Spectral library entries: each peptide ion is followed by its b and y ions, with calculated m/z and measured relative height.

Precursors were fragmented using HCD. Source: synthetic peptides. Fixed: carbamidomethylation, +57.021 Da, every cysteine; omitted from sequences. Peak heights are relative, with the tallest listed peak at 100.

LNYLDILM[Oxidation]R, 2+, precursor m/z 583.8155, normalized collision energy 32
1) 175.119   8 y(1)
2) 228.134   100 b(2)
3) 322.154   7 y(2)
4) 388.720   1 y(6) 2+
5) 391.198   31 b(3)
6) 435.238   18 y(3)
7) 470.252   3 y(7) 2+
8) 504.282   1 b(4)
9) 548.323   24 y(4)
10) 619.309   2 b(5)
11) 663.349   84 y(5)
12) 776.433   50 y(6)
13) 939.497   53 y(7)
14) 1053.540   12 y(8)

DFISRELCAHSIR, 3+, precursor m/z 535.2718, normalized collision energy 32
1) 175.119   11 y(1)
2) 256.651   13 y(4) 2+
3) 263.103   23 b(2)
4) 288.203   3 y(2)
5) 292.169   5 y(5) 2+
6) 372.185   6 y(6) 2+
7) 374.685   2 b(6) 2+
8) 375.235   20 y(3)
9) 376.187   3 b(3)
10) 428.727   4 y(7) 2+
11) 431.227   1 b(7) 2+
12) 493.248   1 y(8) 2+
13) 512.294   19 y(4)
14) 571.298   6 y(9) 2+
15) 583.331   14 y(5)
16) 614.814   74 y(10) 2+
17) 619.320   2 b(5)
18) 658.806   2 b(11) 2+
19) 671.356   100 y(11) 2+
20) 743.362   10 y(6)
21) 744.891   5 y(12) 2+
22) 748.362   7 b(6)
23) 856.446   2 y(7)
24) 861.446   6 b(7)
25) 1021.477   3 b(8)
26) 1092.514   6 b(9)

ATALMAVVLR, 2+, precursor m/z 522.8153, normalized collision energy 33
1) 173.092   15 b(2)
2) 175.119   20 y(1)
3) 244.129   19 b(3)
4) 288.203   6 y(2)
5) 344.712   3 y(6) 2+
6) 357.213   8 b(4)
7) 387.271   11 y(3)
8) 486.340   24 y(4)
9) 557.377   67 y(5)
10) 688.417   100 y(6)
11) 801.502   37 y(7)
12) 872.539   37 y(8)
13) 973.586   3 y(9)

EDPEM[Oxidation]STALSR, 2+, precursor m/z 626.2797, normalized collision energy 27
1) 175.119   1 y(1)
2) 245.077   2 b(2)
3) 262.151   4 y(2)
4) 342.130   1 b(3)
5) 375.235   3 y(3)
6) 391.197   1 y(7) 2+
7) 446.272   4 y(4)
8) 455.719   1 y(8) 2+
9) 471.172   1 b(4)
10) 504.245   100 y(9) 2+
11) 547.320   4 y(5)
12) 561.758   3 y(10) 2+
13) 618.208   1 b(5)
14) 634.352   10 y(6)
15) 705.240   1 b(6)
16) 781.387   7 y(7)
17) 806.287   1 b(7)
18) 877.324   1 b(8)
19) 910.430   3 y(8)
20) 990.408   1 b(9)
21) 1007.483   5 y(9)

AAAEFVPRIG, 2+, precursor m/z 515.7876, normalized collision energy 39
1) 143.081   73 b(2)
2) 189.123   1 y(2)
3) 214.119   26 b(3)
4) 271.176   1 y(5) 2+
5) 343.161   6 b(4)
6) 345.224   5 y(3)
7) 442.277   100 y(4)
8) 490.230   1 b(5)
9) 541.346   35 y(5)
10) 688.414   74 y(6)
11) 817.457   25 y(7)
12) 888.494   22 y(8)
13) 959.531   2 y(9)

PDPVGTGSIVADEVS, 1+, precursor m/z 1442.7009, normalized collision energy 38
1) 213.087   100 b(2)
2) 310.140   49 b(3)
3) 409.208   32 b(4)
4) 466.230   13 b(5)
5) 567.277   11 b(6)
6) 624.299   9 b(7)
7) 711.331   20 b(8)
8) 824.415   4 b(9)

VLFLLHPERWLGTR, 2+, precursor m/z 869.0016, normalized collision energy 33
1) 175.119   100 y(1)
2) 213.160   33 b(2)
3) 360.228   55 b(3)
4) 473.312   26 b(4)
5) 576.307   29 y(9) 2+
6) 586.396   16 b(5)
7) 632.352   23 y(5)
8) 689.391   17 y(11) 2+
9) 723.455   24 b(6)
10) 788.453   22 y(6)
11) 1014.548   36 y(8)
12) 1151.607   16 y(9)

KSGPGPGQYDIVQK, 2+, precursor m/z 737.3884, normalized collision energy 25
1) 147.113   37 y(1)
2) 216.134   9 b(2)
3) 273.156   10 b(3)
4) 275.171   79 y(2)
5) 374.240   39 y(3)
6) 427.230   13 b(5)
7) 487.324   57 y(4)
8) 494.230   10 b(10) 2+
9) 524.277   9 y(9) 2+
10) 524.283   9 b(6)
11) 550.772   13 b(11) 2+
12) 552.788   3 y(10) 2+
13) 581.304   4 b(7)
14) 600.306   13 b(12) 2+
15) 601.314   49 y(11) 2+
16) 602.351   9 y(5)
17) 629.825   73 y(12) 2+
18) 664.336   28 b(13) 2+
19) 673.341   47 y(13) 2+
20) 709.363   13 b(8)
21) 765.414   10 y(6)
22) 872.426   9 b(9)
23) 987.453   66 b(10)
24) 1047.547   20 y(9)
25) 1100.537   50 b(11)
26) 1104.568   6 y(10)
27) 1199.605   100 b(12)
28) 1201.621   14 y(11)
29) 1258.643   14 y(12)
30) 1327.664   37 b(13)
31) 1345.675   28 y(13)

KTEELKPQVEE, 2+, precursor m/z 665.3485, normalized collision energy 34
1) 148.060   21 y(1)
2) 230.150   19 b(2)
3) 277.103   11 y(2)
4) 359.193   8 b(3)
5) 376.171   8 y(3)
6) 413.737   4 b(7) 2+
7) 477.766   3 b(8) 2+
8) 488.235   11 b(4)
9) 504.230   3 y(4)
10) 527.301   16 b(9) 2+
11) 591.822   14 b(10) 2+
12) 601.283   100 y(5)
13) 842.462   11 y(7)
14) 954.525   10 b(8)
15) 971.504   7 y(8)
16) 1053.594   7 b(9)
17) 1100.547   17 y(9)
18) 1201.595   20 y(10)

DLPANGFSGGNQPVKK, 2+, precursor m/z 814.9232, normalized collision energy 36
1) 147.113   35 y(1)
2) 229.118   20 b(2)
3) 275.208   60 y(2)
4) 326.171   18 b(3)
5) 471.329   100 y(4)
6) 700.868   51 y(14) 2+
7) 827.473   59 y(8)
8) 914.505   92 y(9)
9) 1061.574   41 y(10)
10) 1118.595   83 y(11)
11) 1232.638   58 y(12)
12) 1400.728   17 y(14)

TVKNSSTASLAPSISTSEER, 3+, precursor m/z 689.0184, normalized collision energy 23
1) 175.119   1 y(1)
2) 201.123   6 b(2)
3) 304.162   2 y(2)
4) 395.209   2 b(8) 2+
5) 433.204   1 y(3)
6) 438.725   11 b(9) 2+
7) 443.261   1 b(4)
8) 495.267   18 b(10) 2+
9) 503.246   100 y(9) 2+
10) 520.236   3 y(4)
11) 530.785   33 b(11) 2+
12) 538.765   18 y(10) 2+
13) 579.312   1 b(12) 2+
14) 621.284   7 y(5)
15) 622.828   2 b(13) 2+
16) 638.823   1 y(12) 2+
17) 679.370   1 b(14) 2+
18) 708.316   19 y(6)
19) 718.373   1 b(7)
20) 789.410   4 b(8)
21) 821.400   5 y(7)
22) 876.442   8 b(9)
23) 908.432   6 y(8)
24) 932.966   1 y(18) 2+
25) 989.526   5 b(10)
26) 1005.485   90 y(9)
27) 1060.563   20 b(11)
28) 1076.522   10 y(10)

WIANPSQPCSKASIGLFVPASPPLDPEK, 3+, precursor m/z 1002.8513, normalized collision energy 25
1) 147.113   3 y(1)
2) 300.171   19 b(2)
3) 371.208   10 b(3)
4) 373.208   17 y(3)
5) 398.216   3 y(7) 2+
6) 485.251   14 b(4)
7) 488.235   3 y(4)
8) 525.777   18 y(10) 2+
9) 575.311   3 y(11) 2+
10) 635.306   2 b(11) 2+
11) 669.336   2 b(6)
12) 698.372   5 y(6)
13) 714.340   2 b(13) 2+
14) 795.425   30 y(7)
15) 797.394   20 b(7)
16) 799.393   4 b(15) 2+
17) 855.935   3 b(16) 2+
18) 882.457   14 y(8)
19) 929.469   6 b(17) 2+
20) 953.494   5 y(9)
21) 979.004   5 b(18) 2+
22) 1050.547   100 y(10)
23) 1105.580   5 y(21) 2+
24) 1106.565   7 b(21) 2+
25) 1149.615   12 y(11)
26) 1213.125   2 y(23) 2+
27) 1261.652   4 y(24) 2+
28) 1269.604   3 b(11)
29) 1296.683   9 y(12)
30) 1354.192   2 y(26) 2+
31) 1466.789   5 y(14)